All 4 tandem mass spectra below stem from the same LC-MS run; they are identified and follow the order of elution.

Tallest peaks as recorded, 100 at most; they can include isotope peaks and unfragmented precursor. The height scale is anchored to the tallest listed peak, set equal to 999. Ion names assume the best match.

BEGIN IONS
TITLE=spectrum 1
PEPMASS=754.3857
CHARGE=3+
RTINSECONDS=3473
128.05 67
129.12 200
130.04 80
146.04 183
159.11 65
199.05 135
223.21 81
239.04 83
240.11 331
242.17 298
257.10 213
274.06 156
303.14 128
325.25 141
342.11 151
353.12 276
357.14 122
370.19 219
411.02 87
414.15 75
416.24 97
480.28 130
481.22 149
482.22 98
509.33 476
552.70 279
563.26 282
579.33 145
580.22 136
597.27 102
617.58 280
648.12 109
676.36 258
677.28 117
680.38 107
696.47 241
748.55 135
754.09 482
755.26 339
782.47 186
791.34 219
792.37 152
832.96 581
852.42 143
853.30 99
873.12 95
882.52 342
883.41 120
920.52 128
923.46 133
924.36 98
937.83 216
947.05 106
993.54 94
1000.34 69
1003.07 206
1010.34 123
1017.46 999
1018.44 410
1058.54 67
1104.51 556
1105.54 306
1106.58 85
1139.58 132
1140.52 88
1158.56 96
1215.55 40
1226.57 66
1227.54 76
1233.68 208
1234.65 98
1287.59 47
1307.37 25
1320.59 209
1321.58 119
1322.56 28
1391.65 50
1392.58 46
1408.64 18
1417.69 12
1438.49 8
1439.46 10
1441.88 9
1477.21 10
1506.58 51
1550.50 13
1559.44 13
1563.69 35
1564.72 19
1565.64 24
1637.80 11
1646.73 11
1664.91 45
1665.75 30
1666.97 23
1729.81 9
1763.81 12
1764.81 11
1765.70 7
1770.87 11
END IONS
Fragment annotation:
| m/z | ion |
|---|---|
| 303.14 | y2 +RK |
| 416.24 | y3 +I |
| 563.26 | y4 +F |
| 676.36 | y5 +I |
| 791.34 | y6 +D |
| 920.52 | y7 +E |
| 1017.46 | y8 +P |
| 509.33 | y8++ |
| 1104.51 | y9 +S |
| 552.70 | y9++ |
| 1233.68 | y10 +E |
| 617.58 | y10++ |
| 1320.59 | y11 +S |
| 1391.65 | y12 +A |
| 696.47 | y12++ |
| 1506.58 | y13 +D |
| 1563.69 | y14 +G |
| 782.47 | y14++ |
| 1664.91 | y15 +T |
| 832.96 | y15++ |
| 1763.81 | y16 +V |
| 882.52 | y16++ |
| 1003.07 | y18++ +LQ |
| 257.10 | b2 +QQ |
| 370.19 | b3 +L |
| 597.27 | b5 +QV |
| 1215.55 | y10-H2O |
| 239.04 | b2-H2O |
| 240.11 | b2-NH3 |
| 353.12 | b3-NH3 |
| 481.22 | b4-NH3 |
| 680.38 | b6-H2O |
| 852.42 | b8-H2O |
| 1226.57 | b12-H2O |
| 1227.54 | b12-NH3 |
| 342.11 | a3 |
| 129.12 | b2++ or y1-H2O |
| 579.33 | b11++ or b5-H2O |
| 923.46 | b17++ or b9-H2O |
| 748.55 | precursor-H2O+++ |
| 677.28 | y5 isotope |
| 1018.44 | y8 isotope |
| 1105.54 | y9 isotope |
| 1234.65 | y10 isotope |
| 1321.58 | y11 isotope |
| 1392.58 | y12 isotope |
| 1564.72 | y14 isotope |
| 1665.75 | y15 isotope |
| 1764.81 | y16 isotope |
Sequences that fit:
#1 QQLQVTGDASESPEDIFIRK, 99%
PTMs: none
Formula: C97H157N27O35
Matched intensity: 67%

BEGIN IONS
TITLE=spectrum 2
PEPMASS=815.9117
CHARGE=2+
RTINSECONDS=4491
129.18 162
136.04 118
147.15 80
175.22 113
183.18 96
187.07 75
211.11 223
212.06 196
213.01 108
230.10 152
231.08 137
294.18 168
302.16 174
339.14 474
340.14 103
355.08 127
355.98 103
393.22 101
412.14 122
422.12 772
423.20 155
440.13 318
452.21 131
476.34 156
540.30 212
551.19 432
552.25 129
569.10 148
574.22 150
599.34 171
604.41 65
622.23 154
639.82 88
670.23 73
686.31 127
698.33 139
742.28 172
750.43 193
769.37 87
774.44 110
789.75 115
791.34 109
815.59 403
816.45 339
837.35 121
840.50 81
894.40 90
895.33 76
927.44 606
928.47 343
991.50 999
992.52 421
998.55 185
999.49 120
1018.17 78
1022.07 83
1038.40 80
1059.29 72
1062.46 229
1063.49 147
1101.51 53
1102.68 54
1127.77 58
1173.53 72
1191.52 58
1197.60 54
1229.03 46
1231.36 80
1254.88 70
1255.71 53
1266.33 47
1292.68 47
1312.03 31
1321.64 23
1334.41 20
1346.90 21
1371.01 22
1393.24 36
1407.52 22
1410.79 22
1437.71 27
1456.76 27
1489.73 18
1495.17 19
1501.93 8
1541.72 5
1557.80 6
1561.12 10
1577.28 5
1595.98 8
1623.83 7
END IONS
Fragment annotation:
| m/z | ion |
|---|---|
| 147.15 | y1 +K |
| 294.18 | y2 +M(+15.99) |
| 393.22 | y3 +V |
| 540.30 | y4 +F |
| 750.43 | y6 +PI |
| 837.35 | y7 +S |
| 894.40 | y8 +G |
| 991.50 | y9 +P |
| 1062.46 | y10 +A |
| 1191.52 | y11 +E |
| 1292.68 | y12 +T |
| 211.11 | b2 +(-17.03)-QV |
| 339.14 | b3 +Q |
| 440.13 | b4 +T |
| 569.10 | b5 +E |
| 129.18 | y1-H2O |
| 1173.53 | y11-H2O |
| 422.12 | b4-H2O |
| 551.19 | b5-H2O |
| 622.23 | b6-H2O |
| 183.18 | a2 |
| 412.14 | a4 |
| 1456.76 | a14 |
| 992.52 | y9 isotope |
| 1063.49 | y10 isotope |
Sequences that fit:
#1 (-17.03)-QVQTEAPGSPIFVM(+15.99)K, 99%
PTMs: cyclisation to pyroglutamate on the N-terminus and oxidation on M14
Formula: C73H115N17O23S
Matched intensity: 47%

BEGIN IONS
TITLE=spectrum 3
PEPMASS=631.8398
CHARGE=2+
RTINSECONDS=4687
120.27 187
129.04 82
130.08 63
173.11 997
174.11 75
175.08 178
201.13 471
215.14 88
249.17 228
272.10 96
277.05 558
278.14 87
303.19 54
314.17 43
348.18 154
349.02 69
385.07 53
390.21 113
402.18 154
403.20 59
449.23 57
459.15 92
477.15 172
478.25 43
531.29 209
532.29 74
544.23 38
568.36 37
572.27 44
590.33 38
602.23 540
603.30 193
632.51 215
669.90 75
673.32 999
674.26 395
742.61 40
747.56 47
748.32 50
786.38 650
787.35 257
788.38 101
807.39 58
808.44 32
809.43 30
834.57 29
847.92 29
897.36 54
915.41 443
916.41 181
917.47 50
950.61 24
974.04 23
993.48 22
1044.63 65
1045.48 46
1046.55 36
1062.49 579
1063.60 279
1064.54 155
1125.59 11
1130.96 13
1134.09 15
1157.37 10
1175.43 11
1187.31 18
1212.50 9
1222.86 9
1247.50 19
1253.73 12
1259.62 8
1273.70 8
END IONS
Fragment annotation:
| m/z | ion |
|---|---|
| 175.08 | y1 +R |
| 402.18 | y3 +LN |
| 531.29 | y4 +E |
| 602.23 | y5 +A |
| 673.32 | y6 +A |
| 786.38 | y7 +I |
| 915.41 | y8 +E |
| 1062.49 | y9 +F |
| 201.13 | b2 +SI |
| 348.18 | b3 +F |
| 477.15 | b4 +E |
| 590.33 | b5 +I |
| 272.10 | y2-NH3 |
| 897.36 | y8-H2O |
| 1044.63 | y9-H2O |
| 459.15 | b4-H2O |
| 572.27 | b5-H2O |
| 173.11 | a2 |
| 403.20 | y3 isotope |
| 478.25 | b4 isotope |
| 532.29 | y4 isotope |
| 603.30 | y5 isotope |
| 674.26 | y6 isotope |
| 787.35 | y7 isotope |
| 916.41 | y8 isotope |
| 1063.60 | y9 isotope |
Sequences that fit:
#1 SIFEIAAELNR, 99%
PTMs: none
Formula: C56H91N15O18
Matched intensity: 71%

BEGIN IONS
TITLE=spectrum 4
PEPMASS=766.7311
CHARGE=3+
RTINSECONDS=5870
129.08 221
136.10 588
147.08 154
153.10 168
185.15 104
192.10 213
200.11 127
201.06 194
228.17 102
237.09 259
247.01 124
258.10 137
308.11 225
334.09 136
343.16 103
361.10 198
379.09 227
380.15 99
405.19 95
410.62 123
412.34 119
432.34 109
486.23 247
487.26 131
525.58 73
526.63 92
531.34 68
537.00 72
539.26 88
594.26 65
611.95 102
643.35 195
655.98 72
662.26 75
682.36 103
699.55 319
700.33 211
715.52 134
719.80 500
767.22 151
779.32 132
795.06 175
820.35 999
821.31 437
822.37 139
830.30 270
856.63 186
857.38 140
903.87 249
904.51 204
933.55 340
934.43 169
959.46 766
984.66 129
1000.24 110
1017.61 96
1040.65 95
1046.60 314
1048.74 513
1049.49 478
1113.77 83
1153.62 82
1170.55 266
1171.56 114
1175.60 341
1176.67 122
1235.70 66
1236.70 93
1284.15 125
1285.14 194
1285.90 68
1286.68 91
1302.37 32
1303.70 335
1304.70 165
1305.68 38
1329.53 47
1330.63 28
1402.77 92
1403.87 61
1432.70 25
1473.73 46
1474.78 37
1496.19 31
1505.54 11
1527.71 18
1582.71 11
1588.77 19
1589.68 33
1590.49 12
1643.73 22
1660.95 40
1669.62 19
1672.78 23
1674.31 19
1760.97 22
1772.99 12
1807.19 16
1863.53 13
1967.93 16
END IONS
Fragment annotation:
| m/z | ion |
|---|---|
| 432.34 | y3 +KER |
| 820.35 | y6 +PQY |
| 410.62 | y6++ |
| 933.55 | y7 +L |
| 1046.60 | y8 +L |
| 1175.60 | y9 +E |
| 1303.70 | y10 +Q |
| 1402.77 | y11 +V |
| 1473.73 | y12 +A |
| 1588.77 | y13 +D |
| 795.06 | y13++ |
| 830.30 | y14++ +A |
| 903.87 | y15++ +F |
| 1017.61 | y17++ +NL |
| 379.09 | b3 +YTN |
| 1286.68 | y10-NH3 |
| 643.35 | y10-H2O++ |
| 361.10 | b3-H2O |
| 779.32 | b14-H2O++ |
| 237.09 | a2 |
| 682.36 | a6 |
| 136.10 | Imm-Y |
| 821.31 | y6 isotope |
| 934.43 | y7 isotope |
| 1176.67 | y9 isotope |
| 1304.70 | y10 isotope |
| 1403.87 | y11 isotope |
| 1474.78 | y12 isotope |
Sequences that fit:
#1 YTNLFADAVQELLPQYKER, 99%
PTMs: none
Formula: C105H160N26O32
Matched intensity: 41%

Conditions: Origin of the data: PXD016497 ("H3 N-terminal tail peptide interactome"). The sample material stems from Xenopus laevis. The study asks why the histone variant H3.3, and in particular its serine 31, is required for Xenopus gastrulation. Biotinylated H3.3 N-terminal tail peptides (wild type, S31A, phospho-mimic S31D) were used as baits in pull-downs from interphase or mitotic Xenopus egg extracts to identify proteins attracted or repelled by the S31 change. Conditions of this sample: material: egg extract; extract: biotinylated H3.3 N-terminal tail peptide pull-down, streptavidin beads. Peptides were generated by digestion with trypsin. Recorded with HCD fragmentation (instrument: Orbitrap Fusion). Fragment tolerance: 0.5 m/z.